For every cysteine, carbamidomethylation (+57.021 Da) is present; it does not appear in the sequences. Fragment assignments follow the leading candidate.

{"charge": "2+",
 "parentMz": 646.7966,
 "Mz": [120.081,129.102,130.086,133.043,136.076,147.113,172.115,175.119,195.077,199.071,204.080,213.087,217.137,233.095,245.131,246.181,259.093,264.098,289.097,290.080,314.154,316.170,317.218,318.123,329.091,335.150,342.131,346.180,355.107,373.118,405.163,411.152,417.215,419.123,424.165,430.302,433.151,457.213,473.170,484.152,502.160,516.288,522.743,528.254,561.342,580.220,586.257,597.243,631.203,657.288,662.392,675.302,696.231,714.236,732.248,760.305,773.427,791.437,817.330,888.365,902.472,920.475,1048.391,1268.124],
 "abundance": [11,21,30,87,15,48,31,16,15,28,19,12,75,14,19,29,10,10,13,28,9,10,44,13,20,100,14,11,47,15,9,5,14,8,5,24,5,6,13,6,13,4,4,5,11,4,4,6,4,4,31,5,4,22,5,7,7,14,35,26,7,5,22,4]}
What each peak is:
147.113 y1
246.181 y2
317.218 y3
430.302 y4
561.342 y5
662.392 y6
791.437 y7
920.475 y8
213.087 b2
373.118 b3
502.160 b4
631.203 b5
732.248 b6
129.102 y1-18
130.086 y1-17
773.427 y7-18
902.472 y8-18
195.077 b2-18
355.107 b3-18
484.152 b4-18
714.236 b6-18
316.170 int. MLA
346.180 int. TML
417.215 int. TMLA
419.123 int. CEE
133.043 Imm-C(cam)
Best hit: [Gln->pyro-Glu]-QTCEETMLAVK [0.99]
Precursor error: -0.1 ppm; Explained intensity: 47%; Bond coverage: 9 of 10; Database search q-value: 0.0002; From protein: Carboxypeptidase B (Cpb1, B2RS76); Organism: Mus musculus; Stretches of unproven order: Q1-T2

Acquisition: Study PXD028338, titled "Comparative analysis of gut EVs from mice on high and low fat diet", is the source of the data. Sample source (organism): Mus musculus. Small intestine cultured overnight in EV-depleted RPMI; EVs isolated from the conditioned medium by differential ultracentrifugation and sucrose cushion; FASP trypsin digestion; nano-LC C18 Orbitrap positive-mode data-dependent top-15 HCD MS/MS. Cleaved with trypsin. Instrument for these spectra: Q Exactive HF.